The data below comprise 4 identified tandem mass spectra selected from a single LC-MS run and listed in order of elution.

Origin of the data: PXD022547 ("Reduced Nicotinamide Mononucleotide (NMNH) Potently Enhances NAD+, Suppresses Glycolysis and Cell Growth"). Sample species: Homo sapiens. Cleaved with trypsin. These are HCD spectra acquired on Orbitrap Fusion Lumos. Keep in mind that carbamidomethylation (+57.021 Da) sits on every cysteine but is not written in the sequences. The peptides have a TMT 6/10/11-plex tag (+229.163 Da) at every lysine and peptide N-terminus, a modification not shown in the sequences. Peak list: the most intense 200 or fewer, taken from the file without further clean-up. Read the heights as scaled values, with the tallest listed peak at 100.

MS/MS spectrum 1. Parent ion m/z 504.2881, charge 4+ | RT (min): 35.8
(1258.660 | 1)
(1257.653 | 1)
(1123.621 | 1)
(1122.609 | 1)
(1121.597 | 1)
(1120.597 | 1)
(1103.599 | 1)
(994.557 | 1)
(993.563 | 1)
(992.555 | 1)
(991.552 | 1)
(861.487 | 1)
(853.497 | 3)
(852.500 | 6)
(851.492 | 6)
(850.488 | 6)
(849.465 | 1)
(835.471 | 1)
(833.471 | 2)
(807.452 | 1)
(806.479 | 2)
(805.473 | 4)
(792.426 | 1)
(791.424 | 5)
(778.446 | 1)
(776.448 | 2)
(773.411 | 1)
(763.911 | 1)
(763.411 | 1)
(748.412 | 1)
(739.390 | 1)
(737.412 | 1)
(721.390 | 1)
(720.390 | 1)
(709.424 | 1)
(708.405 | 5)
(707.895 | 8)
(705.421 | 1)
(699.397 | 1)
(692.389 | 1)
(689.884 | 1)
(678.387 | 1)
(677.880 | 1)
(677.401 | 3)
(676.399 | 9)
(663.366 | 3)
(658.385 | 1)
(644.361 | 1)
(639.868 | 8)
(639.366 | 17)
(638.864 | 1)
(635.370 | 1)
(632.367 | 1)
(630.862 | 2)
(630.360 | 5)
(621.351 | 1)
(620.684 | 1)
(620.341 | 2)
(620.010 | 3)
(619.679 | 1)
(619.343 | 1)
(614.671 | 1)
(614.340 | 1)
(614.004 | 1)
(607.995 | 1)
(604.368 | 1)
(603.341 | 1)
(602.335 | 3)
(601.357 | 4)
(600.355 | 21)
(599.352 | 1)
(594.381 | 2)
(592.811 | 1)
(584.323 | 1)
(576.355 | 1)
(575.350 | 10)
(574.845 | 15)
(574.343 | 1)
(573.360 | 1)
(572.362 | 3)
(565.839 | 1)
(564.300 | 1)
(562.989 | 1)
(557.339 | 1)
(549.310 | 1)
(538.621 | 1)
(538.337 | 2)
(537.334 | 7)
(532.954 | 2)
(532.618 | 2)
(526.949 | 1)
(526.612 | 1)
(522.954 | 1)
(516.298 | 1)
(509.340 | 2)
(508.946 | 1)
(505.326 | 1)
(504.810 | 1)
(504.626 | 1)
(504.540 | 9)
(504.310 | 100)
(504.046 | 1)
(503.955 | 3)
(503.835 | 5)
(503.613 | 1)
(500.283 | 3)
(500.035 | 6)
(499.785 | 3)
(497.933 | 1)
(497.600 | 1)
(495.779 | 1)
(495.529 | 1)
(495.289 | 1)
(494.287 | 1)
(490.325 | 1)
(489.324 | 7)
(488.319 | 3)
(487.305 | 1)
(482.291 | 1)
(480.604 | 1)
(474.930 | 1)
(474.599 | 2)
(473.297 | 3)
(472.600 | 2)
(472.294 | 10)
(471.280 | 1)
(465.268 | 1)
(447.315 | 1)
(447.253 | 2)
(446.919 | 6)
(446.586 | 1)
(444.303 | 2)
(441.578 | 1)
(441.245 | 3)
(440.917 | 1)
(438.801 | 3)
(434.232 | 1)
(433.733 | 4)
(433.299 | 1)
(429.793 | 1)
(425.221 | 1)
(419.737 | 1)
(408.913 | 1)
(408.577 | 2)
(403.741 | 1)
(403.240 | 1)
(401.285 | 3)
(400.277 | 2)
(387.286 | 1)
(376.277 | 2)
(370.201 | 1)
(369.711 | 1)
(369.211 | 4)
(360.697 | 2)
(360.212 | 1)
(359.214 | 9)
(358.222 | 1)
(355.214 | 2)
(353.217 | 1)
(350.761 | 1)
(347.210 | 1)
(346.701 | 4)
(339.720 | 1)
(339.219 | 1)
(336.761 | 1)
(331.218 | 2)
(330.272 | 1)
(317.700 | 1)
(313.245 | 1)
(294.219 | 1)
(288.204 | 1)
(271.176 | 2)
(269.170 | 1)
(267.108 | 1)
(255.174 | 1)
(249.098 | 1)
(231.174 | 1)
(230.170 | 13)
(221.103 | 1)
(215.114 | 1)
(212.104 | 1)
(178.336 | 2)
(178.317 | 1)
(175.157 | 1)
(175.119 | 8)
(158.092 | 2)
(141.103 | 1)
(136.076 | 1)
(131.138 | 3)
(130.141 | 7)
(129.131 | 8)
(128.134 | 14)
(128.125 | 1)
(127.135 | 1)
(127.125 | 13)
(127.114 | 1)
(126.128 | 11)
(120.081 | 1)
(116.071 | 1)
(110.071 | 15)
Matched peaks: imm. H = 110.071 | reporter ion = 126.128 | reporter ion = 127.125 | reporter ion = 127.135 | reporter ion = 128.125 | reporter ion = 128.134 | reporter ion = 129.131 | reporter ion = 130.141 | reporter ion = 131.138 | y1-17 = 158.092 | y1 = 175.119 | whole tag = 230.170 | whole tag iso1 = 231.174 | HE-18 internal = 249.098 | HE internal = 267.108 | y2-17 = 271.176 | y2 = 288.204 | a1 = 331.218 | b1 = 359.214 | b4-17^2+ = 360.697 | b4^2+ = 369.211 | b4^2+ iso1 = 369.711 | y3 = 401.285 | b6^3+ = 408.577 | b6^3+ iso1 = 408.913 | b5-17^2+ = 425.221 | b5^2+ = 433.733 | b5^2+ iso1 = 434.232 | a2 = 444.303 | b7^3+ = 446.919 | b7^3+ iso1 = 447.253 | b2 = 472.294 | b2 iso1 = 473.297 | b8^3+ = 480.604 | EK internal = 487.305 | y4 = 488.319 | precursor-18^4+ = 499.785 | precursor-17^4+ = 500.035 | precursor-17^4+ iso1 = 500.283 | b10^3+ = 538.621 | y5-18 = 557.339 | y8-18^2+ = 565.839 | a3 = 572.362 | a3 iso1 = 573.360 | KDT internal = 574.343 | y8^2+ = 574.845 | y8^2+ iso1 = 575.350 | EKD-18 internal = 584.323 | b3 = 600.355 | b3 iso1 = 601.357 | EKD internal = 602.335 | EKD internal iso1 = 603.341 | b12^3+ = 614.004 | b12^3+ iso1 = 614.340 | b12^3+ iso2 = 614.671 | y9-18^2+ = 630.360 | y9-18^2+ iso1 = 630.862 | y9^2+ = 639.366 | y9^2+ iso1 = 639.868 | y6-18 = 658.385 | y6 = 676.399 | y6 iso1 = 677.401 | y10^2+ = 707.895 | a4 = 709.424 | b8^2+ = 720.390 | b4 = 737.412 | HEKD internal = 739.390 | y11-17^2+ = 763.411 | y11-17^2+ iso1 = 763.911 | y7-18 = 773.411 | y7 = 791.424 | y7 iso1 = 792.426
Potential peptides:
1. ELQHEKDTSSLLR (confidence 0.99)
Chemical formula: C81[13C]8H150N22[15N]2O28 | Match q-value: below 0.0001

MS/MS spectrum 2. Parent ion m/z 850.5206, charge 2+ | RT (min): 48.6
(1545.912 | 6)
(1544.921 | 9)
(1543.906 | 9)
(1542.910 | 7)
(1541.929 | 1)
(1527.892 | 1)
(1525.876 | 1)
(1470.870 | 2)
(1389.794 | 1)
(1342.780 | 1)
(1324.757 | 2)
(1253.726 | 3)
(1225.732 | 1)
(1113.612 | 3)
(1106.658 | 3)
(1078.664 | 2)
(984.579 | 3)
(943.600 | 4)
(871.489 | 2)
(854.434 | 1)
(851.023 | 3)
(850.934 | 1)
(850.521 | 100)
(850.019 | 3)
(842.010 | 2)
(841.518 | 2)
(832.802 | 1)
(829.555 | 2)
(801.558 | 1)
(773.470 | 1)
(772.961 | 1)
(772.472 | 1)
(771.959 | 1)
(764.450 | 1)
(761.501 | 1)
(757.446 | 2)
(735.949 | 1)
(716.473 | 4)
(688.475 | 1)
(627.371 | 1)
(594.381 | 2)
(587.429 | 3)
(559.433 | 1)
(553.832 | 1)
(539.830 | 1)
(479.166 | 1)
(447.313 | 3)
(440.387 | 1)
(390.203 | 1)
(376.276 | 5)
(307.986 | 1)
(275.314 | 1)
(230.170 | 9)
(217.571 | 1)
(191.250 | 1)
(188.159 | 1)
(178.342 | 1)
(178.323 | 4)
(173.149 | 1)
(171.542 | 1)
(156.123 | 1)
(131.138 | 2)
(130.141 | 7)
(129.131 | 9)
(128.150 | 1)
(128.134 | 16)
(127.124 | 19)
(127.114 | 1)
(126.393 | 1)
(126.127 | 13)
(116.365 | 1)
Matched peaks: reporter ion = 126.127 | reporter ion = 127.124 | reporter ion = 128.134 | reporter ion = 129.131 | reporter ion = 130.141 | reporter ion = 131.138 | whole tag = 230.170 | y1 = 376.276 | y2 = 447.313 | b5^2+ = 553.832 | a1 = 559.433 | b1 = 587.429 | y3 = 594.381 | b6^2+ = 627.371 | a2 = 688.475 | b2 = 716.473 | y4 = 757.446 | a3 = 801.558 | b3 = 829.555 | precursor-18^2+ = 841.518 | precursor-17^2+ = 842.010 | precursor^2+ = 850.521 | precursor^2+ iso1 = 851.023 | y5 = 871.489 | b4 = 943.600 | y6 = 984.579 | a5 = 1078.664 | b5 = 1106.658 | y7 = 1113.612 | a6 = 1225.732 | b6 = 1253.726 | b7 = 1324.757
Potential peptides:
1. KELNYFAK (confidence 0.99)
Chemical formula: C72[13C]12H133N14[15N]3O19 | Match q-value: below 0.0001

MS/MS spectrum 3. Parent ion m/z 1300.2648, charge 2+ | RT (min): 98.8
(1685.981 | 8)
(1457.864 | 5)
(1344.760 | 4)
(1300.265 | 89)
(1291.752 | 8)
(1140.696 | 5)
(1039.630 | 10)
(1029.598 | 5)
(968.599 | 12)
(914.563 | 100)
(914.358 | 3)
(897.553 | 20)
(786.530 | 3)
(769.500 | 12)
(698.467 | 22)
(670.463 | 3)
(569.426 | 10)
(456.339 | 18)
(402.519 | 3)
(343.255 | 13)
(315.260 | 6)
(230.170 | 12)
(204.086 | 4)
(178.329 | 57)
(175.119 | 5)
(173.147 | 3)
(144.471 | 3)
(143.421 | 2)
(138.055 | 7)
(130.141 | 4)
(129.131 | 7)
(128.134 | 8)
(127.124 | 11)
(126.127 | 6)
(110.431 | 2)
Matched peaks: reporter ion = 126.127 | reporter ion = 127.124 | reporter ion = 128.134 | reporter ion = 129.131 | reporter ion = 130.141 | y1 = 175.119 | whole tag = 230.170 | a1 = 315.260 | b1 = 343.255 | b2 = 456.339 | b3 = 569.426 | b4 = 698.467 | b5 = 769.500 | b6 = 897.553 | y6 = 914.563 | b7 = 968.599 | y7 = 1029.598 | b8 = 1039.630 | b9 = 1140.696 | precursor-17^2+ = 1291.752 | precursor^2+ = 1300.265 | b11 = 1344.760 | b12 = 1457.864 | b14 = 1685.981
Potential peptides:
1. LLLEAQAATGFLLDPVKGER (confidence 0.99)
Chemical formula: C113[13C]8H201N27[15N]2O33 | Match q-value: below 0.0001

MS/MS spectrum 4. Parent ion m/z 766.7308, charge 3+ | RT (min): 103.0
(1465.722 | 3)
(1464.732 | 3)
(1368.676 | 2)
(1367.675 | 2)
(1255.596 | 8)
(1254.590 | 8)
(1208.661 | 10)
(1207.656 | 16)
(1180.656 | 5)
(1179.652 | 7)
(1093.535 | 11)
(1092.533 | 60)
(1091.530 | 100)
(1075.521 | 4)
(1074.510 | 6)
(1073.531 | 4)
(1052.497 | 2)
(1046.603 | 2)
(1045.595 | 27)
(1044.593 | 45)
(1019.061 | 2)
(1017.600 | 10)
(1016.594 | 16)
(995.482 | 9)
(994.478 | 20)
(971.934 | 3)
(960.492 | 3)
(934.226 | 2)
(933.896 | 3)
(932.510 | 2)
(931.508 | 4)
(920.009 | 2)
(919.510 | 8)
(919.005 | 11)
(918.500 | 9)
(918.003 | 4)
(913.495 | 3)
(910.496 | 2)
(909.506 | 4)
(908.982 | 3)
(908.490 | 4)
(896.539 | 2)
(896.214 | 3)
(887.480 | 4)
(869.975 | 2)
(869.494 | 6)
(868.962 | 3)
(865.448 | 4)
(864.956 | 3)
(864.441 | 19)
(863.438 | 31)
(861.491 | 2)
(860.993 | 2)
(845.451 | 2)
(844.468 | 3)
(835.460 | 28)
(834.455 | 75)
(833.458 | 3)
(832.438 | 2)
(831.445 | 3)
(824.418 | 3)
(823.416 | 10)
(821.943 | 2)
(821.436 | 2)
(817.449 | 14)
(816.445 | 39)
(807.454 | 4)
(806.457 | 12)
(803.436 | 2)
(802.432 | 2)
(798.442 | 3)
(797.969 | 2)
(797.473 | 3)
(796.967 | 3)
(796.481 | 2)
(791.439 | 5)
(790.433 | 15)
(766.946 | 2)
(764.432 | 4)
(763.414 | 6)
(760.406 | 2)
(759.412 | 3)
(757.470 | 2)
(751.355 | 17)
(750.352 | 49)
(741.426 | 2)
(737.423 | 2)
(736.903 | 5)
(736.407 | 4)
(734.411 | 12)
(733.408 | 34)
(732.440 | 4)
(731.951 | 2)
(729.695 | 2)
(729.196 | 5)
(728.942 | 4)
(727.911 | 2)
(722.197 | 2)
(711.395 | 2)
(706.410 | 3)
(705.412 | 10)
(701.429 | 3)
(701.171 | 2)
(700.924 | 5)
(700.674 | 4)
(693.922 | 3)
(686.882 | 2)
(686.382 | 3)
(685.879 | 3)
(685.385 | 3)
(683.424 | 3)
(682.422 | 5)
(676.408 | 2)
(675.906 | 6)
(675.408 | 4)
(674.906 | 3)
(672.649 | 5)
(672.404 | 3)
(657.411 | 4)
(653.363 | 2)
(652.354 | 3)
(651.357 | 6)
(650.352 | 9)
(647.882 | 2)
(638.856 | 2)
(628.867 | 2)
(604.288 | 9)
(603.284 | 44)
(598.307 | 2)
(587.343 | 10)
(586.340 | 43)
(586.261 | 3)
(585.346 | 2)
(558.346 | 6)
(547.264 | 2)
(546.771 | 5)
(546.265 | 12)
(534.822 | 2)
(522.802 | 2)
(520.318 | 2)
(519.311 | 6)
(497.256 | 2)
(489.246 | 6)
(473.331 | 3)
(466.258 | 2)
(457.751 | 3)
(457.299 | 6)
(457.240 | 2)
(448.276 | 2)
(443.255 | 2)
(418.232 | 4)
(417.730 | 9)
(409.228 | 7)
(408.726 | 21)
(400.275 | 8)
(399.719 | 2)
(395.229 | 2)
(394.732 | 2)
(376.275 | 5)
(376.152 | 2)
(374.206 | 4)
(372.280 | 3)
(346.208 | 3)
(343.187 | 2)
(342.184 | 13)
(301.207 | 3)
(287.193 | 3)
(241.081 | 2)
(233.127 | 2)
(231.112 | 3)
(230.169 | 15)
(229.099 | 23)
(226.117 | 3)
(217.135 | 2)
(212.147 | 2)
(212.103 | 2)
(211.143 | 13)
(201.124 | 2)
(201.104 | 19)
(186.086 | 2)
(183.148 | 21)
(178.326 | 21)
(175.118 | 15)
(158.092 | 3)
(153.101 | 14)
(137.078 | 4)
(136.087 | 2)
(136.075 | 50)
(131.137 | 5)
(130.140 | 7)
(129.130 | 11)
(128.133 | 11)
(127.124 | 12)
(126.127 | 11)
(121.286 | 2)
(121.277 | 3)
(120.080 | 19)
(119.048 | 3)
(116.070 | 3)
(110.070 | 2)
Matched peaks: imm. F = 120.080 | reporter ion = 126.127 | reporter ion = 127.124 | reporter ion = 128.133 | reporter ion = 129.130 | reporter ion = 130.140 | reporter ion = 131.137 | imm. Y = 136.075 | imm. Y iso1 = 137.078 | y1-17 = 158.092 | y1 = 175.118 | PL-28 internal = 183.148 | GQ internal = 186.086 | PM-28 internal = 201.104 | PL internal = 211.143 | PL internal iso1 = 212.147 | PM internal = 229.099 | whole tag = 230.169 | b1 = 287.193 | PML internal = 342.184 | PML internal iso1 = 343.187 | a2 = 372.280 | PLY internal = 374.206 | b2 = 400.275 | b3 = 457.299 | y4 = 489.246 | y5 = 546.265 | y5 iso1 = 547.264 | a4 = 558.346 | y6-17 = 586.261 | b4 = 586.340 | b4 iso1 = 587.343 | y6 = 603.284 | y6 iso1 = 604.288 | a5 = 705.412 | a5 iso1 = 706.410 | b5 = 733.408 | b5 iso1 = 734.411 | y7 = 750.352 | y7 iso1 = 751.355 | a6 = 806.457 | a6 iso1 = 807.454 | b6-18 = 816.445 | b6-18 iso1 = 817.449 | b6 = 834.455 | b6 iso1 = 835.460 | y8 = 863.438 | y8 iso1 = 864.441 | y8 iso2 = 865.448 | b7-18 = 913.495 | b7 = 931.508 | b7 iso1 = 932.510 | y9 = 994.478 | y9 iso1 = 995.482 | a8 = 1016.594 | a8 iso1 = 1017.600 | b8 = 1044.593 | b8 iso1 = 1045.595 | b8 iso2 = 1046.603 | y10-17 = 1074.510 | y10-17 iso1 = 1075.521 | y10 = 1091.530 | y10 iso1 = 1092.533 | y10 iso2 = 1093.535 | b9 = 1207.656 | b9 iso1 = 1208.661 | y11 = 1254.590 | y11 iso1 = 1255.596 | y12 = 1367.675 | y12 iso1 = 1368.676 | y13 = 1464.732
Potential peptides:
1. GLGEFTPLYPMLFGGGQER (confidence 0.99)
Chemical formula: C103[13C]4H161N24[15N]O29S | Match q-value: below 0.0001